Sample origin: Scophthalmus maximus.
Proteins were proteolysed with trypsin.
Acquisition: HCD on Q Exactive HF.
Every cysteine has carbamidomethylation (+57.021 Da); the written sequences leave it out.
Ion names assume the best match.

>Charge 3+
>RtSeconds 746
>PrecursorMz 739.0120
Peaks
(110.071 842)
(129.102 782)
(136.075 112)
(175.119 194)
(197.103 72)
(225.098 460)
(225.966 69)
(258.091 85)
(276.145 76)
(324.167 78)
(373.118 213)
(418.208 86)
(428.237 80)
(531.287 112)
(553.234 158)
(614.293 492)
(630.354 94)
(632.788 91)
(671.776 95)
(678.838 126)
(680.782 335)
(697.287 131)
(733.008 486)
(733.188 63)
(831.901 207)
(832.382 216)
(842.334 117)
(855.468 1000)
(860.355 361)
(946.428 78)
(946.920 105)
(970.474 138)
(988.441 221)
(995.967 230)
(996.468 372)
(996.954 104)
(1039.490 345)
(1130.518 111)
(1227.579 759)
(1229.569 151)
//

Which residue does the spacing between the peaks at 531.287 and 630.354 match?
A residue mass of 99.068, that of valine (V), matches the observed gap of 99.067.

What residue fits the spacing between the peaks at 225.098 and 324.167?
That is a gap of 99.069, so it matches valine (V) (residue mass 99.068).

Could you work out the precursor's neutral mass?
With 1.00728 as the proton mass, (m/z − 1.00728) × 3 = 2214.014 Da.

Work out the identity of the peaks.
175.12: y1+ +R; 418.21: y3+ +QD; 531.29: y4+ +I; 630.35: y5+ +V; 855.47: y7+ +PQ; 428.24: y7++; 1130.52: y9+ +CD; 1227.58: y10+ +P; 614.29: y10++; 831.90: y14++; 946.43: y16++ +ND; 995.97: y17++ +V; 1039.49: y18++ +S; 225.10: b2+ +HS; 324.17: b3+ +V; 553.23: b5+ +ND; 697.29: b7+ +SG; 860.36: b8+ +Y; 988.44: b9+ +K; 680.78: b12++ +PCD; 842.33: b8-H2O+; 671.78: b12-H2O++; 197.10: a2+; 733.01: parent-H2O+++; 258.09: internal PC; 373.12: internal PCD; 110.07: imm H; 136.08: imm Y; 996.47: y17++ isotope

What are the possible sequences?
{"HSVNDSGYKPCDPQVIQDR": "99%"}